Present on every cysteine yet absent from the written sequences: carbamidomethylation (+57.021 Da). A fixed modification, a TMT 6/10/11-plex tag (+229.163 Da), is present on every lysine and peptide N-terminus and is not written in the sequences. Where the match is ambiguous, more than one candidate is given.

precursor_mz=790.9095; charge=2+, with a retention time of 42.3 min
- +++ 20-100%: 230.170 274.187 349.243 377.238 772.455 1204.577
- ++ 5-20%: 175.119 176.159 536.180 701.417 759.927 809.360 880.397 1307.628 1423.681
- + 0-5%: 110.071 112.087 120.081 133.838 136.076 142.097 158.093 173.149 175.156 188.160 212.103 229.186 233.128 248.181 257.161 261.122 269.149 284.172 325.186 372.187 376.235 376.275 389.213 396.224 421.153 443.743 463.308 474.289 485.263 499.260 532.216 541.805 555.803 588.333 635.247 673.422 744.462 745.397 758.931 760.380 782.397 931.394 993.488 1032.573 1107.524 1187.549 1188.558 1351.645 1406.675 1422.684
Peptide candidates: {"FPNLAPYCDVR": "confident"}
Elemental formula: C69[13C]4H110N17[15N]O19S | Precursor mass error: +1.6 ppm | Explained intensity: 86% | Cleavages seen: 9 of 10 | Observed mass: 1579.804 Da | Order not shown by the fragments: P6-Y7
Peaks accounted for: 175.12 is y1 | 274.19 is y2 | 389.21 is y3 | 809.36 is y6 | 880.40 is y7 | 993.49 is y8 | 1107.52 is y9 | 1204.58 is y10 | 377.24 is b1 | 474.29 is b2 | 588.33 is b3 | 701.42 is b4 | 772.46 is b5 | 1032.57 is b7 | 1307.63 is b9 | 158.09 is y1-NH3 | 257.16 is y2-NH3 | 372.19 is y3-NH3 | 532.22 is y4-NH3 | 1187.55 is y10-NH3 | 349.24 is a1 | 673.42 is a4 | 744.46 is a5 | 782.40 is prec-NH3(2+) | 212.10 is internal PN | 233.13 is internal PY-CO | 261.12 is internal PY | 325.19 is internal PNL | 396.22 is internal PNLA | 421.15 is internal PYC | 536.18 is internal PYCD | 635.25 is internal PYCDV | 112.09 is imm R-NH3 | 120.08 is imm F | 136.08 is imm Y | 230.17 is tag ion | 1188.56 is y10-NH3 isotope

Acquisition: Sampled organism(s): Oceanidesulfovibrio marinus. Sample details: run type: fraction series; strain: CS1; material: cells. Enzyme used for proteolysis: trypsin. The measurements used Q Exactive Plus as the mass spectrometer and HCD for fragmentation.